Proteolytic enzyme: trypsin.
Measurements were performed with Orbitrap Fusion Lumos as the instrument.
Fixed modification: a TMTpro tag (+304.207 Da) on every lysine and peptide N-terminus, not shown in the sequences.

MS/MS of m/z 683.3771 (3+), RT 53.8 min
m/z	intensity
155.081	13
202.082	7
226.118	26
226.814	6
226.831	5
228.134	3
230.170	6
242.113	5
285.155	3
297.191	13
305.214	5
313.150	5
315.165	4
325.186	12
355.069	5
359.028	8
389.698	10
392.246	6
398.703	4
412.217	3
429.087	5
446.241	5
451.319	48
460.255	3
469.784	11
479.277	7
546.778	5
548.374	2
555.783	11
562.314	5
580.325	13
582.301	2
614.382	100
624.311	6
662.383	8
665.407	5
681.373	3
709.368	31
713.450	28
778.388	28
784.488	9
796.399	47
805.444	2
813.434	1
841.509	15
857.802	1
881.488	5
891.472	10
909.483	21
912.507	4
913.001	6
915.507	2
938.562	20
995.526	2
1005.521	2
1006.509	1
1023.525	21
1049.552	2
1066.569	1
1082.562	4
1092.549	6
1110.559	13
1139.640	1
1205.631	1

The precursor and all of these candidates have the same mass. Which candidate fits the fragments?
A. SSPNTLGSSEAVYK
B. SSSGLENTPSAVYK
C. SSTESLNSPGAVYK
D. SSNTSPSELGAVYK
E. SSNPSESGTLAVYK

C, peptide SSTESLNSPGAVYK.

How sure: 0.99
Matched peaks:
- 155.081: int. PG
- 202.082: int. NS
- 226.118: int. PGA
- 228.134: int. LN
- 242.113: int. SPG
- 305.214: whole tag
- 313.150: int. SPGA
- 315.165: int. SLN
- 325.186: int. PGAV
- 392.246: b1
- 412.217: int. LNSP
- 451.319: y1
- 469.784: y6++
- 479.277: b2
- 562.314: b3-H2O
- 580.325: b3
- 614.382: y2
- 681.373: a4
- 709.368: b4
- 713.450: y3
- 778.388: b5-H2O
- 784.488: y4
- 796.399: b5
- 841.509: y5
- 881.488: a6
- 891.472: b6-H2O
- 909.483: b6
- 938.562: y6
- 995.526: a7
- 1005.521: b7-H2O
- 1006.509: b7-NH3
- 1023.525: b7
- 1082.562: a8
- 1092.549: b8-H2O
- 1110.559: b8
- 1139.640: y8